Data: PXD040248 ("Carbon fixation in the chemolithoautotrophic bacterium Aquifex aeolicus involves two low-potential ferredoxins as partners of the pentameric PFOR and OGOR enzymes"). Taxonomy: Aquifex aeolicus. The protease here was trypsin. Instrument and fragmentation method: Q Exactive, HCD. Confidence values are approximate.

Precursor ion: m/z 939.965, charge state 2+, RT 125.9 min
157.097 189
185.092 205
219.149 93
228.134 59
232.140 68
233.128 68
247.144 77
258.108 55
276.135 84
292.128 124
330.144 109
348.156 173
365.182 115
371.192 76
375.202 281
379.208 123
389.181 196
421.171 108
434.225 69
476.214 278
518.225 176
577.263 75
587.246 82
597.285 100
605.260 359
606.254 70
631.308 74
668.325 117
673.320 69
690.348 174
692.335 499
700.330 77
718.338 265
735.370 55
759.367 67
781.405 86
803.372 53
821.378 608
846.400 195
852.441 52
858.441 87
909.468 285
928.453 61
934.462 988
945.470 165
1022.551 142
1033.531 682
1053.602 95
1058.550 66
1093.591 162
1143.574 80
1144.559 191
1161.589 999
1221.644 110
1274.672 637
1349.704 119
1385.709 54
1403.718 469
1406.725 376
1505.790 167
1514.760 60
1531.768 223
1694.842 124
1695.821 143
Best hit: SPYQEIQVIESPEFGR
Confidence: almost certain
PTMs: none
Elemental formula: C84H127N21O28
Calculated mass: 1877.9159 Da
Matched intensity: 75%
Cleavages seen: 11 of 15
From protein: Polyamine aminopropyltransferase 1 (speE1, O66473)
Location: 30-45
Observed mass: 1877.915 Da
Peaks accounted for:
157.097 189 a2
185.092 205 b2
219.149 93 none
228.134 59 internal QV
232.140 68 y2
233.128 68 none
247.144 77 none
258.108 55 internal QE
276.135 84 none
292.128 124 internal YQ
330.144 109 b3-H2O
348.156 173 b3
365.182 115 none
371.192 76 internal QEI
375.202 281 none
379.208 123 y3
389.181 196 internal PYQ
421.171 108 internal YQE
434.225 69 none
476.214 278 b4
518.225 176 internal PYQE
577.263 75 a5
587.246 82 b5-H2O
597.285 100 none
605.260 359 b5
606.254 70 none
631.308 74 internal PYQEI
668.325 117 none
673.320 69 none
690.348 174 a6
692.335 499 y6
700.330 77 b6-H2O
718.338 265 b6
735.370 55 none
759.367 67 internal PYQEIQ
781.405 86 none
803.372 53 y7-H2O
821.378 608 y7
846.400 195 b7
852.441 52 none
858.441 87 none
909.468 285 none
928.453 61 none
934.462 988 y8
945.470 165 b8
1022.551 142 none
1033.531 682 y9
1053.602 95 none
1058.550 66 b9
1093.591 162 none
1143.574 80 y10-H2O
1144.559 191 y10-NH3
1161.589 999 y10
1221.644 110 none
1274.672 637 y11
1349.704 119 none
1385.709 54 y12-H2O
1403.718 469 y12
1406.725 376 none
1505.790 167 none
1514.760 60 y13-NH3
1531.768 223 y13
1694.842 124 y14
1695.821 143 none